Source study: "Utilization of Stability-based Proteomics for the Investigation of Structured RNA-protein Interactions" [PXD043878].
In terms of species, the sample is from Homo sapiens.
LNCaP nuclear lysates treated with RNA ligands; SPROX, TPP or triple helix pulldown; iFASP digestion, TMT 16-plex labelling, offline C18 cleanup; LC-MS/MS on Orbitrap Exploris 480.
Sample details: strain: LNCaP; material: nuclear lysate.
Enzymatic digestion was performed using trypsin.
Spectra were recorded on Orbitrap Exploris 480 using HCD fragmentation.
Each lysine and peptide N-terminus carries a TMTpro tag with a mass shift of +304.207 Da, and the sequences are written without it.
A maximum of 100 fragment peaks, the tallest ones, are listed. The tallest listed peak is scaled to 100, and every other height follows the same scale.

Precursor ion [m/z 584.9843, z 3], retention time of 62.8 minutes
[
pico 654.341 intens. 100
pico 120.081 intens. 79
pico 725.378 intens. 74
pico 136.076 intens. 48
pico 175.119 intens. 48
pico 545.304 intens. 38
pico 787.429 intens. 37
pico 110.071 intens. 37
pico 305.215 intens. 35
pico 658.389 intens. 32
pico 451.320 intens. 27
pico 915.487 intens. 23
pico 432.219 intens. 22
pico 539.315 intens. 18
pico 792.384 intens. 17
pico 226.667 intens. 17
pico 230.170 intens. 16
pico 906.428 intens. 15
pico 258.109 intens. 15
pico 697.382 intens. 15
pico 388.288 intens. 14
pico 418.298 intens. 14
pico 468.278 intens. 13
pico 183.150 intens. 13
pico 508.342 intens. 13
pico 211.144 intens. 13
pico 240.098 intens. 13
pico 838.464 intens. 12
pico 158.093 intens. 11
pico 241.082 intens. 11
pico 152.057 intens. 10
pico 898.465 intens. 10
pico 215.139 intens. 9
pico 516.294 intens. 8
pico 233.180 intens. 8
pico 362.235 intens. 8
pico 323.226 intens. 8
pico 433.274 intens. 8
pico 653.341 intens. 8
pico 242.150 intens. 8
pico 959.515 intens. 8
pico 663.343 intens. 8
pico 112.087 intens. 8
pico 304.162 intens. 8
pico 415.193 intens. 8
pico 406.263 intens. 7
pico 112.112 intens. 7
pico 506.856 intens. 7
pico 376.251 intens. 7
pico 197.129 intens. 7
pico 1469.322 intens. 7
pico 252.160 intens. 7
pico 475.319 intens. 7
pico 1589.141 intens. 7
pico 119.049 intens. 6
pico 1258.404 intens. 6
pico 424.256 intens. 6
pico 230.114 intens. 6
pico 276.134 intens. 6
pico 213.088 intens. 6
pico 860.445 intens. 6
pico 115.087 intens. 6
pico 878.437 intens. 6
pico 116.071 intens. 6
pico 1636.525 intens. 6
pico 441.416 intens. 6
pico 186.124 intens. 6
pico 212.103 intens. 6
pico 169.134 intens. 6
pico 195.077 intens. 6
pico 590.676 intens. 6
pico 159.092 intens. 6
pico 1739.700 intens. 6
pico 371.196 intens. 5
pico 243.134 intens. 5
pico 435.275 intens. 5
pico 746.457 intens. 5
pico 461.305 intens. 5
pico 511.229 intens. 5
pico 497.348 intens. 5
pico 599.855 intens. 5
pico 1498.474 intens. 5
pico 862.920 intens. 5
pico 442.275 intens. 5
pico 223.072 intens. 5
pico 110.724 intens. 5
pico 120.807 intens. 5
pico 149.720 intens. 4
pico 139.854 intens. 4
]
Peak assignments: 175.119 y1 +R, 304.162 y2 +E, 432.219 y3 +Q, 545.304 y4 +I, 658.389 y5 +I, 787.429 y6 +E, 915.487 y7 +Q, 468.278 b1 +Y, 539.315 b2 +A, 654.341 b3 +D, 725.378 b4 +A, 838.464 b5 +L, 158.093 y1-NH3, 415.193 y3-NH3, 898.465 y7-NH3, 697.382 a4, 215.139 internal EI-CO, 230.114 internal QE-CO, 240.098 internal QE-H2O, 242.150 internal LQ, 243.134 internal EI, 258.109 internal QE, 371.196 internal LQE, 112.087 imm. R-NH3, 136.076 imm. Y, 305.215 tag ion
Potential peptides:
1) YADALQEIIQER: secure
Modified residues: only the fixed ones
Elemental formula: C71[13C]7H126N18[15N]2O25
Precursor error: -3.9 ppm
Backbone bonds with an ion: 11 of 11
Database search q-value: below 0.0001
From protein: Sulfide:quinone oxidoreductase, mitochondrial (SQOR, Q9Y6N5)
Protein's organism: Homo sapiens
Stretches of unproven order: none